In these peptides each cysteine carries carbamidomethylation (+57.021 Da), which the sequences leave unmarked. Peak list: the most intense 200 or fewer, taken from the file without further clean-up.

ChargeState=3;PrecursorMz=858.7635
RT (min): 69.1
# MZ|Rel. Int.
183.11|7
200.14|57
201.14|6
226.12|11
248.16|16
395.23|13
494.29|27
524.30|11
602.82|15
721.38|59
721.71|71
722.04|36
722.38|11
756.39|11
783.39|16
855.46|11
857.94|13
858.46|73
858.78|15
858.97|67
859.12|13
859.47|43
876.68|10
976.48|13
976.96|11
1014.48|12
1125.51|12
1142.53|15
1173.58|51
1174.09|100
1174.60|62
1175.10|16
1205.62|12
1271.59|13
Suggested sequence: NLPQHRFPAAGLEQEEFDVFTK isolated at M+1 (45%) / N[+0.9840]LPQHRFPAAGLEQEEFDVFTK (35%) / NLPQ[+0.9840]HRFPAAGLEQEEFDVFTK (10%)
Protein match: BMP-2-inducible protein kinase (BMP2K, Q9NSY1)
Position in protein: 879-900
Taxon: Homo sapiens
Observed mass: 2573.269 Da (M+1 peak)
Matched peaks under the best match:
200.14  a2
201.14  a2 M+1
226.12  int(PQ)
248.16  y2
395.23  y3
494.29  y4
756.39  y6
1014.48  y8
1125.51  y9-NH3
1142.53  y9
1173.58  y20++
1174.09  y20++ M+1
1174.60  y20++ M+2
1175.10  y20++ M+3
1271.59  y10

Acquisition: Species: Homo sapiens. Recorded for this sample: strain: U2OS; extract: His10-SUMO-2 conjugate purification (denaturing). enzyme=trypsin. Fragmentation type: HCD.